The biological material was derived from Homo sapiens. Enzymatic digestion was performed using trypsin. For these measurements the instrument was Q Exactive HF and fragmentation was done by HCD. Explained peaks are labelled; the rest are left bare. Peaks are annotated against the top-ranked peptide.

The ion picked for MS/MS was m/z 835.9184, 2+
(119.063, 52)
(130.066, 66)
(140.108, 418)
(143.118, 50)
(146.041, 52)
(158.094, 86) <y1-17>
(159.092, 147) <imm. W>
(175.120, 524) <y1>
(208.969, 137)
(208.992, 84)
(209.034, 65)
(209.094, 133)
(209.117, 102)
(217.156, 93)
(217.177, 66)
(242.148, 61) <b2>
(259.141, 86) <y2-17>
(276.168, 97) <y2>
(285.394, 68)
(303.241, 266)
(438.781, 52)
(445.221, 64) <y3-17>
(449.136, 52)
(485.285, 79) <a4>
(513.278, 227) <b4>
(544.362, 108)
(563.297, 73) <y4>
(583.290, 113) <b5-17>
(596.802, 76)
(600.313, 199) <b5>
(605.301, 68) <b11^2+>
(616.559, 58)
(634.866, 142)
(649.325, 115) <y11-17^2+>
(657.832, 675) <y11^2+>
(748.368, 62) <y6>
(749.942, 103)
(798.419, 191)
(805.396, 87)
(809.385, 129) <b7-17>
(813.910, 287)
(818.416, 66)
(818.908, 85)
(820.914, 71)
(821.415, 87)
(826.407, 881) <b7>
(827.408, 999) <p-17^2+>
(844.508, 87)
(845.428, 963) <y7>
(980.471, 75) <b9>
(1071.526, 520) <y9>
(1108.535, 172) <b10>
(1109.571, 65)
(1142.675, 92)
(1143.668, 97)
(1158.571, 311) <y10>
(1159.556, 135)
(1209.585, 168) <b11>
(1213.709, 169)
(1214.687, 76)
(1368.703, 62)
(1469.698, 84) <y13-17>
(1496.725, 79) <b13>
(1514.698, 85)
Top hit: K(+56.03)GDRSPEPGQTWTR
Confidence: 0.85
Other contenders: (+56.03)-KGDRSPEPGQTWTR (confidence 0.05)
Positional isomers that this scan does not fully resolve.
Modifications: propionylation on K1
Formula: C71H111N23O24
Calculated mass: 1669.8172 Da
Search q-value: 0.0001
Taxon: Homo sapiens
Precursor neutral mass: 1669.822 Da